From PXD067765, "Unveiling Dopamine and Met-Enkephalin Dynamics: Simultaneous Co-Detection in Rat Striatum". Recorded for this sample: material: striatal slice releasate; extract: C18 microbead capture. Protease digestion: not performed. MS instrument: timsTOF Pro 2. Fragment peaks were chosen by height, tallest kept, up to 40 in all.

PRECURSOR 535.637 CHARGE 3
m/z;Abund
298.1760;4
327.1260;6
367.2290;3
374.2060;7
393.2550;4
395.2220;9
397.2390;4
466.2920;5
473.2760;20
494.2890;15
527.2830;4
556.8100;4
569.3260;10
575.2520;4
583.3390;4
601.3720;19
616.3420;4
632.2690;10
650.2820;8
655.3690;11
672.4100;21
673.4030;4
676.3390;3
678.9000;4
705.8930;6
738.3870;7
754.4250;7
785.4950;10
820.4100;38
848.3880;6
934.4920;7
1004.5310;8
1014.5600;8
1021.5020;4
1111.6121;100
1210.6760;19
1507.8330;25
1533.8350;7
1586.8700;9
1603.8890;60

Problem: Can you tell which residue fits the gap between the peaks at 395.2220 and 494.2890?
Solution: The separation is 99.0670, consistent with valine (V) at residue mass 99.0684.

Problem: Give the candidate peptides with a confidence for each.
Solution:
* PPTVVPGGDLAKVQRA [almost certain]

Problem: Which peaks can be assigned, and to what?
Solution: 298.1760 [PTV internal], 327.1260 [PGGD internal], 367.2290 [a4], 374.2060 [y3], 393.2550 [y7++], 395.2220 [b4], 397.2390 [PTVV internal], 466.2920 [a5], 473.2760 [y4], 494.2890 [b5], 601.3720 [y5], 616.3420 [b13++], 655.3690 [y13++], 672.4100 [y6], 673.4030 [y6 iso1], 705.8930 [y14++], 754.4250 [y15++], 785.4950 [y7], 820.4100 [b9], 1004.5310 [b11], 1014.5600 [y10], 1111.6121 [y11], 1210.6760 [y12], 1507.8330 [y15]

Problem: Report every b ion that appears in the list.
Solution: b4, b5, b9, b11 and b13.

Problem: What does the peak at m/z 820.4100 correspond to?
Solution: m/z: 820.4100 | Ion: b9 | Description: the first 9 residues (PPTVVPGGD), charge 1+